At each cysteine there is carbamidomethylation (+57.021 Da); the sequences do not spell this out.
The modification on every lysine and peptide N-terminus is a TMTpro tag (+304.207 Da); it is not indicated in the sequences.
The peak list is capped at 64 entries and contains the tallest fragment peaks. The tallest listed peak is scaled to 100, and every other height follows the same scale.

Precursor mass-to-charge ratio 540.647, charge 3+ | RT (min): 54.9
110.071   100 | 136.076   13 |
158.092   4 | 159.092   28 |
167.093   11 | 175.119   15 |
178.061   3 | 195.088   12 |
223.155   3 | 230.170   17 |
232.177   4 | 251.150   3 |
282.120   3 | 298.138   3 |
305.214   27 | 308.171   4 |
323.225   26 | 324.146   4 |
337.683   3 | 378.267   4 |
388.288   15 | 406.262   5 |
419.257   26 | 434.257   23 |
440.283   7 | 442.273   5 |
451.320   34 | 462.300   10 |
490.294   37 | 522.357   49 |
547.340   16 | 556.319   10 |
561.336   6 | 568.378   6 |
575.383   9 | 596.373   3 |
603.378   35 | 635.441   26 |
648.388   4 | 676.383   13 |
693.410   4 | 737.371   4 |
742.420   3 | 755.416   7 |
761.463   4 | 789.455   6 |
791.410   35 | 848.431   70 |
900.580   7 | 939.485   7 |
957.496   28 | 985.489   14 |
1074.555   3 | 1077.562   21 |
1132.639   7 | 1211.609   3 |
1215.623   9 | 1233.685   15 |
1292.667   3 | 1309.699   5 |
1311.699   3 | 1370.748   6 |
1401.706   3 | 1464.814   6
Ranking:
* ELEDGHLAK 99%
Molecular formula: C59[13C]14H120N14[15N]4O22; Calculated mass: 1618.9176 Da; Explained intensity: 53%; Backbone bonds with an ion: 8 of 8; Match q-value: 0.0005; Taxon: Mus musculus; Measured neutral mass: 1618.919 Da
Fragment ions: y1 451.32; y2 522.36; y3 635.44; b1 434.26; b2 547.34; b3 676.38; b4 791.41; b5 848.43; b6 985.49; a1 406.26; a3 648.39; a6 957.50; internal-GH-CO 167.09; internal-GH 195.09; internal-HL-CO 223.16; internal-HL 251.15; internal-GHL 308.17; Imm-H 110.07; intact tag 305.21

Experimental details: Source organism: Mus musculus. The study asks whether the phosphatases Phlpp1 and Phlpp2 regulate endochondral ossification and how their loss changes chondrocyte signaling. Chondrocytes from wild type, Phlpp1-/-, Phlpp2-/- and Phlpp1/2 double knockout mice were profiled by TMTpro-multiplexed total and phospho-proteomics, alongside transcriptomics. Experimental condition: material: chondrocytes; extract: total protein (unenriched); fraction: 07. Proteolysis: trypsin. Recorded on Orbitrap Fusion Lumos.